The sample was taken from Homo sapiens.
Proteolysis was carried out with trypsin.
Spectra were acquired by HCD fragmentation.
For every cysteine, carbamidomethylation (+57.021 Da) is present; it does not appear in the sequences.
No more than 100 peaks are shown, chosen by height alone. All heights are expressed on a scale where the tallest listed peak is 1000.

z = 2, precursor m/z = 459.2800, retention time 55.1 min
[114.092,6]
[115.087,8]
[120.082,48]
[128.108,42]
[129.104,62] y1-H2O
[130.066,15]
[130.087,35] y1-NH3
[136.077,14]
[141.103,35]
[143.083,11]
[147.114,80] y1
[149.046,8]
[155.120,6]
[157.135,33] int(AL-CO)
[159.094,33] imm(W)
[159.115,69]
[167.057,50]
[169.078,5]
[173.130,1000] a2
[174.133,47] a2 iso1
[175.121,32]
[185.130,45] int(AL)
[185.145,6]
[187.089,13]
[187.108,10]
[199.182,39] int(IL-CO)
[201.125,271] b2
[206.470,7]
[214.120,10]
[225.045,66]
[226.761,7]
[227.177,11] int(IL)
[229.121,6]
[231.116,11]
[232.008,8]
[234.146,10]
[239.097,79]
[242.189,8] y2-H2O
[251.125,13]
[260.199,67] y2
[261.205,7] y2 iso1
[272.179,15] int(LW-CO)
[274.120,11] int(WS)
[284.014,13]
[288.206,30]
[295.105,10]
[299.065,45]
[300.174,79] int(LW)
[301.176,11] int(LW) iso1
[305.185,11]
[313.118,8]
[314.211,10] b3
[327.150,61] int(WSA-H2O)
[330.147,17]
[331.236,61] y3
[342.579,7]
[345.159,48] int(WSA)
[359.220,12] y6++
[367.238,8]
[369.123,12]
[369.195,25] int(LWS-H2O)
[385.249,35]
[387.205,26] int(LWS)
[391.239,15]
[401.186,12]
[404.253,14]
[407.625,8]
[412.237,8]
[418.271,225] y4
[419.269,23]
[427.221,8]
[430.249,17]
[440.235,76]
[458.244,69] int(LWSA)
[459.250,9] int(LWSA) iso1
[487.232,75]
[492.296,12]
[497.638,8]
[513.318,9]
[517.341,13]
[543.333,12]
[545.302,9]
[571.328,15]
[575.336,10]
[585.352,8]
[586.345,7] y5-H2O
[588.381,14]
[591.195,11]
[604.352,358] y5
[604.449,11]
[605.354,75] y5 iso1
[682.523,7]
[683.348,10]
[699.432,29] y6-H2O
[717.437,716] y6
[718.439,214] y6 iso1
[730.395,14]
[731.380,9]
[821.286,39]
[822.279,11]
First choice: SILWSALK
Est. probability: 99%
PTMs: none
Formula: C44H72N10O11
Calculated monoisotopic mass: 916.5382 Da
Precursor error: +7.9 ppm
Taxon: Homo sapiens
Neutral mass: 916.545 Da